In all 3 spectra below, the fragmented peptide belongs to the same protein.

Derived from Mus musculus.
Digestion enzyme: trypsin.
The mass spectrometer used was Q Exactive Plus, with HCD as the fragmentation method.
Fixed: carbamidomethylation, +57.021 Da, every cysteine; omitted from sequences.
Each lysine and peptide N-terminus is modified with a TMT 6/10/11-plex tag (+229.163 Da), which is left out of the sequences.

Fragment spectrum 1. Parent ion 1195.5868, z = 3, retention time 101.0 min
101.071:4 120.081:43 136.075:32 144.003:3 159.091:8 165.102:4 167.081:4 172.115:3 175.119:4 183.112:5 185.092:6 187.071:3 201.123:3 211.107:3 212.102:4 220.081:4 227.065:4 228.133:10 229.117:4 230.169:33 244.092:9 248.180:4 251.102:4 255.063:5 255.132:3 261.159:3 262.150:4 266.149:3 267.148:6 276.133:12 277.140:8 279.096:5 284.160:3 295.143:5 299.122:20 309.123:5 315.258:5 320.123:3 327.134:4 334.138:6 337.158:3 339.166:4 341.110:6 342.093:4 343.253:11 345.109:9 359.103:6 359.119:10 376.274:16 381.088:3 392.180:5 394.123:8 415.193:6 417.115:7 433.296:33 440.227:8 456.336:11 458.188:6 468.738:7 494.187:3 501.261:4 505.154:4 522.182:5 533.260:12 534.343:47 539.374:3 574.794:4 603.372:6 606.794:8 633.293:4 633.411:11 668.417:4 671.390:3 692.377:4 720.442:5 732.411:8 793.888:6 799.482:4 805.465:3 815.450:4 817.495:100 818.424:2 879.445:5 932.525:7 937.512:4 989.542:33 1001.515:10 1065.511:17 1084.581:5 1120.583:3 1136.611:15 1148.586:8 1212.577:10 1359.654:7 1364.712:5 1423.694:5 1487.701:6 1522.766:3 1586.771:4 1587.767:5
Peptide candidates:
1. ILM(ox)EM(ox)GEFFQVQDDYLDLFGDPSVTGK (99%)
Ions assigned:
m/z 376.27: y1
m/z 433.30: y2
m/z 534.34: y3
m/z 633.41: y4
m/z 720.44: y5
m/z 817.50: y6
m/z 932.53: y7
m/z 989.54: y8
m/z 1136.61: y9
m/z 1364.71: y11
m/z 343.25: b1
m/z 456.34: b2
m/z 603.37: b3
m/z 732.41: b4
m/z 879.45: b5
m/z 1065.51: b7
m/z 1212.58: b8
m/z 1359.65: b9
m/z 1487.70: b10
m/z 1586.77: b11
m/z 799.48: y6-18
m/z 539.37: b3-64
m/z 668.42: b4-64
m/z 815.45: b5-64
m/z 1001.52: b7-64
m/z 1148.59: b8-64
m/z 1522.77: b11-64
m/z 315.26: a1
m/z 167.08: int. PS-18
m/z 183.11: int. VT-18
m/z 185.09: int. PS
m/z 187.07: int. GE
m/z 201.12: int. VT
m/z 228.13: int. QV
m/z 229.12: int. LD
m/z 244.09: int. QD
m/z 251.10: int. DY-28
m/z 261.16: int. LF
m/z 266.15: int. PSV-18
m/z 267.15: int. FF-28
m/z 276.13: int. FQ
m/z 279.10: int. DY
m/z 284.16: int. PSV
m/z 295.14: int. FF
m/z 320.12: int. FGD
m/z 334.14: int. GEF
m/z 359.12: int. QDD
m/z 392.18: int. DYL
m/z 394.12: int. DDY
m/z 458.19: int. VQDD
m/z 522.18: int. QDDY
m/z 101.07: Imm-Q
m/z 120.08: Imm-F
m/z 136.08: Imm-Y
m/z 230.17: cleaved tag
m/z 1587.77: b11 isotope

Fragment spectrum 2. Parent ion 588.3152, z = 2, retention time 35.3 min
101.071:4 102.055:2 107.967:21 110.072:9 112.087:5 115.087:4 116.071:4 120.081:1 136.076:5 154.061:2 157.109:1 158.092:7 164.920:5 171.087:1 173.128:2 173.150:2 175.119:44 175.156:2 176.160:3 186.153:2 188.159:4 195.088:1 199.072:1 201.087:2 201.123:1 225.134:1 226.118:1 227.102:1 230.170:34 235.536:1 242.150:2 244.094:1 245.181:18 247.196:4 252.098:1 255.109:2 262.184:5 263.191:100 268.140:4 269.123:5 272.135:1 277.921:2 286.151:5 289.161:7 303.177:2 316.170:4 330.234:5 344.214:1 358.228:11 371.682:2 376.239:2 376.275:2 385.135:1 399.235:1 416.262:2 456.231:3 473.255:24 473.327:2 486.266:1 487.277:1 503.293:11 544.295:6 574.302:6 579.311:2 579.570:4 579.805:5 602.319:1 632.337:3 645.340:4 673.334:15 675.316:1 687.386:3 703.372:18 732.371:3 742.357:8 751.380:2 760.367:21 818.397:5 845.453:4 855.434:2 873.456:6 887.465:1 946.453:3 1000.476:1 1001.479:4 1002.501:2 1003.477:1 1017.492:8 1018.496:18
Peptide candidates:
1. QDAESLQR (99%)
Ions assigned:
m/z 175.12: y1
m/z 303.18: y2
m/z 416.26: y3
m/z 503.29: y4
m/z 632.34: y5
m/z 703.37: y6
m/z 818.40: y7
m/z 358.23: b1
m/z 473.26: b2
m/z 544.30: b3
m/z 673.33: b4
m/z 760.37: b5
m/z 873.46: b6
m/z 157.11: y1-18
m/z 158.09: y1-17
m/z 286.15: y2-17
m/z 399.24: y3-17
m/z 486.27: y4-17
m/z 456.23: b2-17
m/z 742.36: b5-18
m/z 855.43: b6-18
m/z 330.23: a1
m/z 645.34: a4
m/z 732.37: a5
m/z 845.45: a6
m/z 579.31: p-18^2
m/z 579.81: p-17^2
m/z 101.07: Imm-Q
m/z 102.06: Imm-E
m/z 112.09: Imm-R-17
m/z 230.17: cleaved tag

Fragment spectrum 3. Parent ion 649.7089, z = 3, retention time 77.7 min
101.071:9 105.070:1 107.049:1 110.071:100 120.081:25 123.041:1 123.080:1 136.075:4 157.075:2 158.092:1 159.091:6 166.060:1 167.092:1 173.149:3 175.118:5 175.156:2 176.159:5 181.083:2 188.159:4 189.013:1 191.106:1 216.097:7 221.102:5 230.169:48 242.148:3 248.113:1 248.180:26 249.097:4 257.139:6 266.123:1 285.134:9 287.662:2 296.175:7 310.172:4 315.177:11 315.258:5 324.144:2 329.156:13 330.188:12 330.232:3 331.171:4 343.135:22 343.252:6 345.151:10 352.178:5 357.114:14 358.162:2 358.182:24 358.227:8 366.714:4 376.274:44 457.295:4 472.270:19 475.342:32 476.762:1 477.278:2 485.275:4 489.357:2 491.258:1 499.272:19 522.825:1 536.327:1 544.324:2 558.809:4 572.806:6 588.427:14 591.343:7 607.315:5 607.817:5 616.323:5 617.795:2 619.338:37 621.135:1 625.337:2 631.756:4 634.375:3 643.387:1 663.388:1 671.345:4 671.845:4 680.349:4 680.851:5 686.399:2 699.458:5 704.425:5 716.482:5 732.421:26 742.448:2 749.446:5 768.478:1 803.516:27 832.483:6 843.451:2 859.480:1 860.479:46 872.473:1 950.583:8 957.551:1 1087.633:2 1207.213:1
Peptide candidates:
1. QNFIQHFSQIVK (99%)
Ions assigned:
m/z 376.27: y1
m/z 475.34: y2
m/z 588.43: y3
m/z 716.48: y4
m/z 803.52: y5
m/z 950.58: y6
m/z 1087.63: y7
m/z 544.32: y7^2
m/z 358.23: b1
m/z 472.27: b2
m/z 619.34: b3
m/z 732.42: b4
m/z 860.48: b5
m/z 499.27: b6^2
m/z 572.81: b7^2
m/z 616.32: b8^2
m/z 680.35: b9^2
m/z 699.46: y4-17
m/z 843.45: b5-17
m/z 607.32: b8-18^2
m/z 671.35: b9-18^2
m/z 330.23: a1
m/z 591.34: a3
m/z 704.43: a4
m/z 832.48: a5
m/z 216.10: int. SQ
m/z 242.15: int. IQ
m/z 257.14: int. HF-28
m/z 266.12: int. QH
m/z 285.13: int. HF
m/z 101.07: Imm-Q
m/z 110.07: Imm-H
m/z 120.08: Imm-F
m/z 230.17: cleaved tag
m/z 607.82: b8-18^2 isotope
m/z 671.85: b9-18^2 isotope
m/z 680.85: b9^2 isotope

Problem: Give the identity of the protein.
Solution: Farnesyl pyrophosphate synthase (Fdps, Q920E5).

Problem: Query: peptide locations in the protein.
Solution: QNFIQHFSQIVK (15-26), QDAESLQR (77-84), ILMEMGEFFQVQDDYLDLFGDPSVTGK (231-257).

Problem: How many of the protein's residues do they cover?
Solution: 47 of its 353 residues (13%).